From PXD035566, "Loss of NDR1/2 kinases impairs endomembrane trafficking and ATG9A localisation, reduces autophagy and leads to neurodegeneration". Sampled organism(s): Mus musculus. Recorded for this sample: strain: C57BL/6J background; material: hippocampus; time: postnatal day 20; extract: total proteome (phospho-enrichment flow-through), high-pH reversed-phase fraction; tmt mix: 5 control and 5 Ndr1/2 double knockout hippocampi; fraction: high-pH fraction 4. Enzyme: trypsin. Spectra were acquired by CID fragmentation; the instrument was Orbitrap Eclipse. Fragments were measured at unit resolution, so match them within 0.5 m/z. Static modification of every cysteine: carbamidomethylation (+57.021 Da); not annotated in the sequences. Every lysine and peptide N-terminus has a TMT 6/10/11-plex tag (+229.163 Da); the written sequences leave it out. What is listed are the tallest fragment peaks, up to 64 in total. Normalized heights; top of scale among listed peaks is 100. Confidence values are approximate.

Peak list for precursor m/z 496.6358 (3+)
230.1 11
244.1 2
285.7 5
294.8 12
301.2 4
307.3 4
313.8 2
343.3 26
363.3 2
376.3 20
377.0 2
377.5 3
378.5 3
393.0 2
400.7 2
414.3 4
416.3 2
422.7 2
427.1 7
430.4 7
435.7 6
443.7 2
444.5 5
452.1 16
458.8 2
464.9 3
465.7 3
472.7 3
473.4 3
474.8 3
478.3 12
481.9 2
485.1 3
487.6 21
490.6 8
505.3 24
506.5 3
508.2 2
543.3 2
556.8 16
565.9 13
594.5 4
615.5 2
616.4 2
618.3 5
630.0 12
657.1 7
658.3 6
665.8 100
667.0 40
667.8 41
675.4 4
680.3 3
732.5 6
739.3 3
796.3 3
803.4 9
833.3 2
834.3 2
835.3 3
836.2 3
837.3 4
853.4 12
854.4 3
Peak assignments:
y1 376.3
y2 505.3
y3 618.3
y4 675.4
y5 732.5
y6 803.4
b1 301.2
b2 414.3
b4++ 343.3
b9++ 556.8
b7-NH3 853.4
p-H2O+++ 490.6
y2 isotope 506.5
b7-NH3 isotope 854.4
Assignment: ALRDAGGIEK
ID confidence: 99%
Also possible: none
Calculated mass: 1486.8873 Da
Precursor error: -1.2 ppm
Intensity explained: 26%
Bonds covered: 8 of 9
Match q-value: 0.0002
Source protein: Catenin delta-2 (Ctnnd2, O35927)
Location: 1002-1011
Measured neutral mass: 1486.886 Da